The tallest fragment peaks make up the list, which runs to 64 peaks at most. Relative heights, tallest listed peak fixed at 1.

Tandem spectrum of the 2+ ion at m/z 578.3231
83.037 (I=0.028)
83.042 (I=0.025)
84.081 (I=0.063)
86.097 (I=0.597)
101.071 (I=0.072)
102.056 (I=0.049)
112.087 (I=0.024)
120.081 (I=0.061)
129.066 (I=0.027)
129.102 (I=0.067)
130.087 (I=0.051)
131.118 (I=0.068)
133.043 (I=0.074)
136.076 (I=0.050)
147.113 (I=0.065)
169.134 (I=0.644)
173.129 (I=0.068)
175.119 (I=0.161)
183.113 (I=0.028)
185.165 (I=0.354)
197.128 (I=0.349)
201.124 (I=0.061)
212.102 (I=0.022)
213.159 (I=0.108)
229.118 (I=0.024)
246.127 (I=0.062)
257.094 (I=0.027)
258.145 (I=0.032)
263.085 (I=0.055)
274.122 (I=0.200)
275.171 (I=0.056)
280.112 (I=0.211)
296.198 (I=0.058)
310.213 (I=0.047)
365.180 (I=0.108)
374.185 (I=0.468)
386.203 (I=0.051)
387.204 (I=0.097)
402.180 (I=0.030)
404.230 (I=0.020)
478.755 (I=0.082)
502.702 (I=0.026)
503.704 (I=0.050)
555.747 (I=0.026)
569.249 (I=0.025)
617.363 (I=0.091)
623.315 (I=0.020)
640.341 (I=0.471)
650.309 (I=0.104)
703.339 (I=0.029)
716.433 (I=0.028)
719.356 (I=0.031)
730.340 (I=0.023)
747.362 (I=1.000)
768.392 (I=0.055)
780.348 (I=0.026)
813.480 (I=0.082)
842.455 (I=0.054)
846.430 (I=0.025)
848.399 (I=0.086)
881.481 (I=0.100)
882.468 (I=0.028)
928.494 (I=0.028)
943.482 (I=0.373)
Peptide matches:
1) VIPVPGTTSER: near certain
Modifications: none; Molecular formula: C50H86N14O17; Theoretical neutral mass: 1154.6295 Da; Precursor mass error: +1.8 ppm; Share of listed intensity explained: 59%; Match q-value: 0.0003; Source protein: Mitochondrial inner membrane m-AAA protease component AFG3L1 (Afg3l1, Q920A7); Protein positions: 193-203; Measured neutral mass: 1154.632 Da; Stretches of unproven order: V1-I2, G6-E10
Labelled peaks:
  175.119 y1
  650.309 y6
  747.362 y7
  374.185 y7++
  846.430 y8
  943.482 y9
  213.159 b2
  310.213 b3
  730.340 y7-NH3
  365.180 y7-H2O++
  185.165 a2
  169.134 int. PV-CO
  197.128 int. PV
  86.097 imm. L/I
  102.056 imm. E
  112.087 imm. R-NH3

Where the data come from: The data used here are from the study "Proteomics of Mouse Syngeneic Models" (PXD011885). The material is from Mus musculus. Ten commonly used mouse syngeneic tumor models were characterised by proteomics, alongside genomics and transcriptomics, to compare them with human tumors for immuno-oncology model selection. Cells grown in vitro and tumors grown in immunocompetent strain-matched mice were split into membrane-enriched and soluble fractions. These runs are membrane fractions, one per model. The sample: strain: 4T1; tumor type: breast cancer; extract: membrane-enriched fraction. The peptides come from proteins digested with trypsin. Precursors were fragmented using HCD; instrument: Q Exactive.